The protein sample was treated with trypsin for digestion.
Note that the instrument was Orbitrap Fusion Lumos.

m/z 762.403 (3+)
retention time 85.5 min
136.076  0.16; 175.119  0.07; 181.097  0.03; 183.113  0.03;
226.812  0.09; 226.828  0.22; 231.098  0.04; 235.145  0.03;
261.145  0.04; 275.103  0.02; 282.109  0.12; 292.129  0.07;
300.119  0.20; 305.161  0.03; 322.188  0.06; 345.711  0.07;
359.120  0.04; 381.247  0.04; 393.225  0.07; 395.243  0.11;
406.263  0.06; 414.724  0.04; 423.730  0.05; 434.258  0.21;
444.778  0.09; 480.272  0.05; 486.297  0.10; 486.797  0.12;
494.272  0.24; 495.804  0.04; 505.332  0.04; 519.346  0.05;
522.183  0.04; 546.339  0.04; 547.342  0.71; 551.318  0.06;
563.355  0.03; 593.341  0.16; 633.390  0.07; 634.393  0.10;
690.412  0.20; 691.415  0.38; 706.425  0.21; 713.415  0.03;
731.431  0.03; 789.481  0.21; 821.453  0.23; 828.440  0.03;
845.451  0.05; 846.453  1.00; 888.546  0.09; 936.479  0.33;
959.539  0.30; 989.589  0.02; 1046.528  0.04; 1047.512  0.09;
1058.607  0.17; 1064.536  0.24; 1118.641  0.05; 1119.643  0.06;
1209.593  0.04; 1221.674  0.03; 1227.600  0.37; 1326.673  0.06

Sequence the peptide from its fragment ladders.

Given a precursor m/z of 762.403 and a charge of 3+, the neutral mass equals 2284.187 Da.

The y series is read from the C-terminus and starts from water plus a proton (19.018):
y1 175.119: +156.101 = R
y2 322.188: +147.069 = F
y3 393.225: +71.037 = A
y4 494.272: +101.047 = T
y5 593.341: +99.069 = V
y6 706.425: +113.084 = L/I
y7 821.453: +115.028 = D
y8 936.479: +115.026 = D
y9 1064.536: +128.057 = Q
y10 1227.600: +163.064 = Y
y11 1326.673: +99.073 = V
Beyond the last y ion, up to the whole peptide (MH+): 958.52 = a gap (residues unknown)

Series: b; read from: N-terminus; start: a proton (1.007):
b1 434.258: +433.251 = E with the terminal +304.21
b2 547.342: +113.084 = L/I
b4 731.431: +184.089 = a gap that could be P + S
b5 846.453: +115.022 = D
b6 959.539: +113.086 = L/I
b7 1058.607: +99.068 = V
b8 1221.674: +163.067 = Y

Putting the steps together: [TMTpro]-EL<gap 184.089>DLVYQDDLVTAFR. This is not a full sequence. L = Leu or Ile.

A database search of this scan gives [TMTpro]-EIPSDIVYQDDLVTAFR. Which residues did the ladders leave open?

PS weighs 184.085, for the gap of 184.089.
The peptide's calculated mass is 2284.191 Da.

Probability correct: 0.99
Ion assignments:
175.119	y1+
322.188	y2+
393.225	y3+
494.272	y4+
593.341	y5+
706.425	y6+
821.453	y7+
936.479	y8+
1064.536	y9+
1227.600	y10+
1326.673	y11+
434.258	b1+
547.342	b2+
731.431	b4+
846.453	b5+
959.539	b6+
1058.607	b7+
1221.674	b8+
305.161	y2-NH3+
1046.528	y9-H2O+
1047.512	y9-NH3+
1209.593	y10-H2O+
713.415	b4-H2O+
828.440	b5-H2O+
406.263	a1+
519.346	a2+
282.109	internal PSD-H2O
292.129	internal YQ
300.119	internal PSD
359.120	internal QDD
522.183	internal YQDD
136.076	imm. Y